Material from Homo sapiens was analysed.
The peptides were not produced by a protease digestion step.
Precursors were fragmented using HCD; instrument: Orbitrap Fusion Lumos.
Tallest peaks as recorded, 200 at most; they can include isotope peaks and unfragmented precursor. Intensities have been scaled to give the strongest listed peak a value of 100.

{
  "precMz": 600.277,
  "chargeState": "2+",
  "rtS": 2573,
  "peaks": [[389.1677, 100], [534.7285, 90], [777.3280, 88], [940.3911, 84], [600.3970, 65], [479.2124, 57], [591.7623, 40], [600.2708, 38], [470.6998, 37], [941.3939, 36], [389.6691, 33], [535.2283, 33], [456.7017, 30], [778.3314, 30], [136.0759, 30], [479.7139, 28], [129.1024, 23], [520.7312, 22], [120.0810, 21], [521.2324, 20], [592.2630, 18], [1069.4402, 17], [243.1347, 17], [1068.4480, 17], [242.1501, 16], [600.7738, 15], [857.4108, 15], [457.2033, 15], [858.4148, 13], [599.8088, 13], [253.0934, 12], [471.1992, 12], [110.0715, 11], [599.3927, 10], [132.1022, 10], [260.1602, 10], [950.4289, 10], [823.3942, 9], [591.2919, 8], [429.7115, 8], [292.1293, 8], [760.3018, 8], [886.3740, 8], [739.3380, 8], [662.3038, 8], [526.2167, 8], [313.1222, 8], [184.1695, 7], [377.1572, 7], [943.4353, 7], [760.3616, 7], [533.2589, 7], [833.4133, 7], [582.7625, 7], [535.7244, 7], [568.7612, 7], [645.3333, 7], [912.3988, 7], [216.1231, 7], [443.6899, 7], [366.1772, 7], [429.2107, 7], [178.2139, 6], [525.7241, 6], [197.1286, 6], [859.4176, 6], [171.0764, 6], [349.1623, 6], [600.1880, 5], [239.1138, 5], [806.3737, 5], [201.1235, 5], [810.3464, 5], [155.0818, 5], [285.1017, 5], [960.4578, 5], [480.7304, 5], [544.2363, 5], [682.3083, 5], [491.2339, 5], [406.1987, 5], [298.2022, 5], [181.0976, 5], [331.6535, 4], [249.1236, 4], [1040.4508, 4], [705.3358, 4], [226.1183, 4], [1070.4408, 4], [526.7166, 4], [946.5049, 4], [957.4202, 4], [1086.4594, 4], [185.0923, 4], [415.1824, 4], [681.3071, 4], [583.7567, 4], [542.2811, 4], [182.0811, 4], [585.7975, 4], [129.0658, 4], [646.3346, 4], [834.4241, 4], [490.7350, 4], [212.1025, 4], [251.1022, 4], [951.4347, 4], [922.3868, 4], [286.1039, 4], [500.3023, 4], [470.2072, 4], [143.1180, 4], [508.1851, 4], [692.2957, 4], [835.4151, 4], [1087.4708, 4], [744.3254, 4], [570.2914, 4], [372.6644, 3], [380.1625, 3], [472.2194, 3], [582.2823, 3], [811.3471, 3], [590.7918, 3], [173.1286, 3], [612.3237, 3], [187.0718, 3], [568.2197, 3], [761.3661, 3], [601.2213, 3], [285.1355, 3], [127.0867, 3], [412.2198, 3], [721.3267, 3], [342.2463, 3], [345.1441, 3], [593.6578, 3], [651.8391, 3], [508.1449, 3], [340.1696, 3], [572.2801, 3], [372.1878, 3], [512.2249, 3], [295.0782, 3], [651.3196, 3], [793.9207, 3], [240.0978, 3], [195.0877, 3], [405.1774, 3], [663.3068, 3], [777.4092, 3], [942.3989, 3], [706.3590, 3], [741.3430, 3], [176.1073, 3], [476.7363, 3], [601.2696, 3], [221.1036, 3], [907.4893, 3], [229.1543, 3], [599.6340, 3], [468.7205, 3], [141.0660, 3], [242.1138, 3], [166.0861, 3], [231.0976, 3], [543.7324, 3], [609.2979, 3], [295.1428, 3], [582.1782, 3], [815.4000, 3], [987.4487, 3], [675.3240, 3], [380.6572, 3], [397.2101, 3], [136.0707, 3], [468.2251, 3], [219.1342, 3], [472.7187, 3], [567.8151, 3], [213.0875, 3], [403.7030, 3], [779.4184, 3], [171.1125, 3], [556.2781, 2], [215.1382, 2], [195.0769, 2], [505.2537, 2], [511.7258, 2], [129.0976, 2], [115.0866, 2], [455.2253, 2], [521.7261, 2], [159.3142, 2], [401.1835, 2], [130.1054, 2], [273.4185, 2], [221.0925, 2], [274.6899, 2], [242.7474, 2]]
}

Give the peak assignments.
* 132.1022 = y1
* 260.1602 = y2
* 823.3942 = y6
* 960.4578 = y7
* 480.7304 = y7(2+)
* 240.0978 = b2
* 377.1572 = b3
* 533.2589 = b4
* 662.3038 = b5
* 331.6535 = b5(2+)
* 777.3280 = b6
* 389.1677 = b6(2+)
* 940.3911 = b7
* 470.6998 = b7(2+)
* 1068.4480 = b8
* 534.7285 = b8(2+)
* 242.1501 = y2-H2O
* 243.1347 = y2-NH3
* 406.1987 = y3-NH3
* 806.3737 = y6-NH3
* 943.4353 = y7-NH3
* 472.2194 = y7-NH3(2+)
* 760.3018 = b6-NH3
* 380.1625 = b6-H2O(2+)
* 380.6572 = b6-NH3(2+)
* 922.3868 = b7-H2O
* 525.7241 = b8-H2O(2+)
* 526.2167 = b8-NH3(2+)
* 212.1025 = a2
* 349.1623 = a3
* 912.3988 = a7
* 1040.4508 = a8
* 591.7623 = prec-NH3(2+)
* 292.1293 = internal-YQ
* 110.0715 = H immonium
* 136.0759 = Y immonium
* 389.6691 = b6(2+) M+1
* 471.1992 = b7(2+) M+1
* 472.7187 = y7-NH3(2+) M+1
* 526.7166 = b8-NH3(2+) M+1
* 535.2283 = b8(2+) M+1
* 592.2630 = prec-NH3(2+) M+1
* 663.3068 = b5 M+1
* 778.3314 = b6 M+1
* 941.3939 = b7 M+1
* 942.3989 = b7 M+2

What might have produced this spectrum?
- (pyro)-QQHREDYQL [99%]
Another precursor seems to contribute: DHIKDSFHSL (2+, m/z 599.80): y2 219.1342, b2 253.0934, b3 366.1772, b5 609.2979, y7 833.4133, y8 946.5049